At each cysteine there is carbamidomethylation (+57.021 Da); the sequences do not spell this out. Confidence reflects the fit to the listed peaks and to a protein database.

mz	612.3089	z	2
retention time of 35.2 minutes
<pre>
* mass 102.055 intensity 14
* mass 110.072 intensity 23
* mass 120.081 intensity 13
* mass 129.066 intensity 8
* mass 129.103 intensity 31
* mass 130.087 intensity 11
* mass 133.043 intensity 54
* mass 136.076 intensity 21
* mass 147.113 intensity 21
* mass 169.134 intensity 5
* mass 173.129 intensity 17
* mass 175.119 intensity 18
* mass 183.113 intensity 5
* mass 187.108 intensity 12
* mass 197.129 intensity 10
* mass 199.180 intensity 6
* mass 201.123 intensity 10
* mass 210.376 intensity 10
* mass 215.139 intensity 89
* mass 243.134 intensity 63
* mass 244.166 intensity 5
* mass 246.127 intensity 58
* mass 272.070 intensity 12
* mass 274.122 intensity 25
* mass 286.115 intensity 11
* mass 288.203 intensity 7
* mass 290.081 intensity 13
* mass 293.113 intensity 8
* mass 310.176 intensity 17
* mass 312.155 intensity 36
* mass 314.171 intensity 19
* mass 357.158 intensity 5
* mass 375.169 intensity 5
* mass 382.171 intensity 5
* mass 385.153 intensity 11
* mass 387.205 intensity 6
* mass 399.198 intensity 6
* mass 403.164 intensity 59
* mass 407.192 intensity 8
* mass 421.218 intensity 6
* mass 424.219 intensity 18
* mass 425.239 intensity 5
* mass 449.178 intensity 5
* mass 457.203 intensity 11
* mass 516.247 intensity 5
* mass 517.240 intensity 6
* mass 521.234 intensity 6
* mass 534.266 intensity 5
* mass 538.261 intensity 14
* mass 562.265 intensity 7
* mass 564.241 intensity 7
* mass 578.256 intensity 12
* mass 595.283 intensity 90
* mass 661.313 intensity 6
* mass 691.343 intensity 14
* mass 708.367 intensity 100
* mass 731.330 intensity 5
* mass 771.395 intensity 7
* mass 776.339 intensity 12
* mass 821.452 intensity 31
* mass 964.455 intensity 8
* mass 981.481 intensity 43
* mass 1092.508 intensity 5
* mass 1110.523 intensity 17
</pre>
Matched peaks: 147.113 (y1 +K), 310.176 (y2 +Y), 424.219 (y3 +N), 538.261 (y4 +N), 595.283 (y5 +G), 708.367 (y6 +L), 821.452 (y7 +I), 981.481 (y8 +C), 1110.523 (y9 +E), 243.134 (b2 +IE), 403.164 (b3 +C), 516.247 (b4 +I), 129.103 (y1-H2O), 130.087 (y1-NH3), 407.192 (y3-NH3), 521.234 (y4-NH3), 578.256 (y5-NH3), 691.343 (y6-NH3), 964.455 (y8-NH3), 1092.508 (y9-H2O), 385.153 (b3-H2O), 215.139 (a2), 375.169 (a3), 246.127 (int CI-CO), 272.070 (int EC-H2O), 274.122 (int CI), 286.115 (int GNN), 290.081 (int EC), 387.205 (int CIL), 399.198 (int LGNN), 449.178 (int GNNY), 102.055 (immonium E), 133.043 (immonium C(cam)), 136.076 (immonium Y)
Putative IDs:
  IECILGNNYK	very high
PTMs: only the fixed ones; Formula: C53H86N14O17S; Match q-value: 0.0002; Protein: SH3 domain-binding glutamic acid-rich-like protein 3 (LOC116303172, A0A6P8IQ09); Precursor neutral mass: 1222.603 Da

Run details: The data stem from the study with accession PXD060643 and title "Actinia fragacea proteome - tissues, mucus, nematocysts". The sample derives from Actinia fragacea. Proteome survey of the sea anemone Actinia fragacea, comparing the venomous nematocyst extract with four tissues (acrorhagi, tentacles, mesenteric filaments, column) and mucus secretion. Nematocysts were isolated from pooled tentacles of specimen batches, and tissues and mucus were dissected from three specimens, to catalogue toxins, antimicrobial peptides and other bioactive proteins. Sample details: extract: SDT buffer protein extract, trypsin digest. Proteolytic enzyme: trypsin. Peptides were fragmented with HCD and the spectra were recorded on Q Exactive HF.